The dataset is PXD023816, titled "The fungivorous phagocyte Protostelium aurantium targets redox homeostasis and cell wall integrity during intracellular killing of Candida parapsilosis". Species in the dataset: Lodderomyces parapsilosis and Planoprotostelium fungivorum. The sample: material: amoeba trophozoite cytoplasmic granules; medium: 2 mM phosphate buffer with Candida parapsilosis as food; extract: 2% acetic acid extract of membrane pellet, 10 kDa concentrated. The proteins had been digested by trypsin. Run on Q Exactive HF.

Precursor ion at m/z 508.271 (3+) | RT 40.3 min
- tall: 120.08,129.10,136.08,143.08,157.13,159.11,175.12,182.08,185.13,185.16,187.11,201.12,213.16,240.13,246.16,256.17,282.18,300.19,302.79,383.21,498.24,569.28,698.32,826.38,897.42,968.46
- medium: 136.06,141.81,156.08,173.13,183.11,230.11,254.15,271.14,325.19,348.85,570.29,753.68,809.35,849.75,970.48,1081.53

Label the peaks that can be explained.
383.21 -> y3, 897.42 -> y8, 159.11 -> SV-28 internal, 698.32 -> y6, 968.46 -> y9, 569.28 -> y5, 187.11 -> SV internal, 185.13 -> AI internal, 175.12 -> y1, 826.38 -> y7, 185.16 -> VI-28 internal, 143.08 -> b2, 282.18 -> ISV-18 internal, 157.13 -> AI-28 internal, 213.16 -> VI internal, 300.19 -> ISV internal, 498.24 -> y4, 201.12 -> IS internal, 246.16 -> y2, 256.17 -> b3, 173.13 -> IS-28 internal, 809.35 -> y7-17, 183.11 -> IS-18 internal, 1081.53 -> y10, 325.19 -> b4-18, 271.14 -> AAQ internal

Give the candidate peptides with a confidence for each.
1) AAISVIAAQEADHAR - almost certain

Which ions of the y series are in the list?
y1, y2, y3, y4, y5, y6, y7, y8, y9 and y10.